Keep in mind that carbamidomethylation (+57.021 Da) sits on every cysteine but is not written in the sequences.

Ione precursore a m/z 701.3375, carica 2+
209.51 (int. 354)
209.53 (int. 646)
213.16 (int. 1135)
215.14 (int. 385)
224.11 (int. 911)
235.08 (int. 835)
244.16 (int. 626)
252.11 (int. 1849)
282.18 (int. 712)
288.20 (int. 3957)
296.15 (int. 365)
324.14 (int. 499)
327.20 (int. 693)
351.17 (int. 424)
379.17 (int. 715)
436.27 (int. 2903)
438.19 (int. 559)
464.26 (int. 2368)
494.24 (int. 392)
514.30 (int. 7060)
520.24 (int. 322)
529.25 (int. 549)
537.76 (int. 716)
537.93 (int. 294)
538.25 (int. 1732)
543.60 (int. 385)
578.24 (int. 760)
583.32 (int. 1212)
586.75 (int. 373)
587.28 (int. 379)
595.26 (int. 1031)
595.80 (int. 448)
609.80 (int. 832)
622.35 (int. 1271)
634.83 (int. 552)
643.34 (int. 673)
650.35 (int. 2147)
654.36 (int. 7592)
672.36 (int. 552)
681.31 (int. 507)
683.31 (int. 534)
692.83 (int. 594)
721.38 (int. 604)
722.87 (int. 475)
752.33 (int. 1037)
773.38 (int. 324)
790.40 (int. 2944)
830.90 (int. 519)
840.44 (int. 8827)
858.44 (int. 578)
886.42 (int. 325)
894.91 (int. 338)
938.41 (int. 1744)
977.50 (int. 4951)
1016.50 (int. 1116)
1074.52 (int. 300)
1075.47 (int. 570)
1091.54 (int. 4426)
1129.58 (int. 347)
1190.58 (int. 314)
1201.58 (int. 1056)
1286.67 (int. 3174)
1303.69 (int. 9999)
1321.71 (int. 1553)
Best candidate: IVNHWAS[+79.9663]PELR 99%
PTMs: phosphorylation on S7 | Calculated mass: 1400.6602 Da | Precursor mass error: +0.2 ppm | Share of listed intensity explained: 68% | Cleavages seen: 7 of 10 | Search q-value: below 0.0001 | Protein: Protein transport protein Sec16A (SEC16A, O15027)
What each peak is:
209.51 (int. 354) ?
209.53 (int. 646) ?
213.16 (int. 1135) b2
215.14 (int. 385) ?
224.11 (int. 911) NH-28 internal
235.08 (int. 835) ?
244.16 (int. 626) ?
252.11 (int. 1849) NH internal
282.18 (int. 712) ?
288.20 (int. 3957) y2
296.15 (int. 365) HW-28 internal
324.14 (int. 499) HW internal
327.20 (int. 693) b3
351.17 (int. 424) ?
379.17 (int. 715) ?
436.27 (int. 2903) a4
438.19 (int. 559) NHW internal
464.26 (int. 2368) b4
494.24 (int. 392) ?
514.30 (int. 7060) y4
520.24 (int. 322) ?
529.25 (int. 549) ?
537.76 (int. 716) ?
537.93 (int. 294) ?
538.25 (int. 1732) y8^2
543.60 (int. 385) ?
578.24 (int. 760) ?
583.32 (int. 1212) y5-98
586.75 (int. 373) y9-17^2
587.28 (int. 379) ?
595.26 (int. 1031) y9^2
595.80 (int. 448) y10-98^2
609.80 (int. 832) ?
622.35 (int. 1271) a5
634.83 (int. 552) ?
643.34 (int. 673) ?
650.35 (int. 2147) b5
654.36 (int. 7592) y6-98
672.36 (int. 552) ?
681.31 (int. 507) y5
683.31 (int. 534) ?
692.83 (int. 594) parent-17^2
721.38 (int. 604) b6
722.87 (int. 475) ?
752.33 (int. 1037) y6
773.38 (int. 324) ?
790.40 (int. 2944) b7-98
830.90 (int. 519) ?
840.44 (int. 8827) y7-98
858.44 (int. 578) ?
886.42 (int. 325) ?
894.91 (int. 338) ?
938.41 (int. 1744) y7
977.50 (int. 4951) y8-98
1016.50 (int. 1116) b9-98
1074.52 (int. 300) ?
1075.47 (int. 570) y8
1091.54 (int. 4426) y9-98
1129.58 (int. 347) b10-98
1190.58 (int. 314) ?
1201.58 (int. 1056) ?
1286.67 (int. 3174) ?
1303.69 (int. 9999) ?
1321.71 (int. 1553) ?

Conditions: Sample origin: Homo sapiens. The digest was prepared with trypsin. The measurements were made on Q Exactive HF-X. Charge deconvolution was applied to those fragments whose charge was readable.